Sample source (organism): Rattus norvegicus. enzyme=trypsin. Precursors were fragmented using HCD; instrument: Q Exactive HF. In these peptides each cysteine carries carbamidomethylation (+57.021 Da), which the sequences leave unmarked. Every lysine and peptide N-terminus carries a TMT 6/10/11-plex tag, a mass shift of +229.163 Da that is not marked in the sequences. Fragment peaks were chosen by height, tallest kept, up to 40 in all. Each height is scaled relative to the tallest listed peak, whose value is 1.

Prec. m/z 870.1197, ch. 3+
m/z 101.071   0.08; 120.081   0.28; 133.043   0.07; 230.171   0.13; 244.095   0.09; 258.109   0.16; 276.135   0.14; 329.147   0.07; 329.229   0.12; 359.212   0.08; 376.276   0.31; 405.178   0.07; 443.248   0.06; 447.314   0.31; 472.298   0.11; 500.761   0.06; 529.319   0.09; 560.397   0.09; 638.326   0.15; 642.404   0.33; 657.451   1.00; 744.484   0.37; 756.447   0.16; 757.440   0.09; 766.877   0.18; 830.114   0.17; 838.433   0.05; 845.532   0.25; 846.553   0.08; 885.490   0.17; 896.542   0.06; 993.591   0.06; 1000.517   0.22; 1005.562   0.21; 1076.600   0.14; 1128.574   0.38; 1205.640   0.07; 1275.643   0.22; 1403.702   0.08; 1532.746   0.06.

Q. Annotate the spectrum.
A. 101.071 imm Q | 120.081 imm F | 133.043 imm C(cam) | 230.171 whole tag | 244.095 int(NE) | 258.109 int(QE) | 276.135 int(QF) | 329.147 int(QEA) | 329.229 y(4) 2+ | 359.212 b(1) | 376.276 y(1) | 405.178 int(FQE) | 447.314 y(2) | 472.298 b(2) | 529.319 b(3) | 560.397 y(3) | 642.404 b(4) | 657.451 y(4) | 744.484 y(5) | 756.447 b(5) | 845.532 y(6) | 885.490 b(6) | 1000.517 b(7) | 1005.562 y(7) | 1076.600 y(8) | 1128.574 b(8) | 1205.640 y(9) | 1275.643 b(9) | 1403.702 b(10) | 1532.746 b(11)

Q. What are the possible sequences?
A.
* EIGINEDQFQEACTSPLAK	99%

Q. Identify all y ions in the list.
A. y1, y2, y3, y4, y5, y6, y7, y8 and y9.